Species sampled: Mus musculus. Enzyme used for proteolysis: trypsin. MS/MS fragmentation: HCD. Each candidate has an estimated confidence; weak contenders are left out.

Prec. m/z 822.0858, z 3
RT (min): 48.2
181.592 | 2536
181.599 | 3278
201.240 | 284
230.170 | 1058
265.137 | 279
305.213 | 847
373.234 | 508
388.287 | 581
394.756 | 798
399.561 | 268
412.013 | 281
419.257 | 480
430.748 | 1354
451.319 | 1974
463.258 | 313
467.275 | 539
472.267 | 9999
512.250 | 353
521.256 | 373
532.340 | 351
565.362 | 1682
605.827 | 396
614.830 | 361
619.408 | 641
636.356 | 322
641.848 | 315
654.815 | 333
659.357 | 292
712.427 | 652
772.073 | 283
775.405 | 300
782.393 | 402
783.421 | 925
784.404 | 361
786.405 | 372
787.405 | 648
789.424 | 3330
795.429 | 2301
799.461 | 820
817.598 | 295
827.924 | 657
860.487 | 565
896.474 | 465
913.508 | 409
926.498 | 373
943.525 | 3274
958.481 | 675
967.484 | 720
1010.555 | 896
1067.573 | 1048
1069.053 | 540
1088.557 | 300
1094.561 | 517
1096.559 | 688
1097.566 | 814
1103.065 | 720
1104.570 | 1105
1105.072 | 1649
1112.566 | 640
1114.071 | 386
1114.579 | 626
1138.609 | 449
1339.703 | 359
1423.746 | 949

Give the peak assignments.
y1	451.32
y2	565.36
y3	712.43
y4	799.46
y5	913.51
y6	1010.56
y7	1067.57
y8	1138.61
y11	1423.75
b1	419.26
b2	532.34
b4²⁺	373.23
b5	860.49
b5²⁺	430.75
b6²⁺	521.26
y5-NH3	896.47
b6-H3PO4	943.53
b6-H3PO4²⁺	472.27
b6-H2O²⁺	512.25
b9-H3PO4²⁺	614.83
b9-H2O²⁺	654.82
b13-H3PO4²⁺	784.40
b14-H3PO4²⁺	827.92
b16-H3PO4²⁺	958.48
precursor-H3PO4³⁺	789.42
whole tag	305.21

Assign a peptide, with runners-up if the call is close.
* (+304.21)-NIGRDT(+79.97)PTSAGPNSFNK(+304.21) (very strong)

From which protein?
PEST proteolytic signal-containing nuclear protein (Pcnp, Q6P8I4), residues 134 to 150.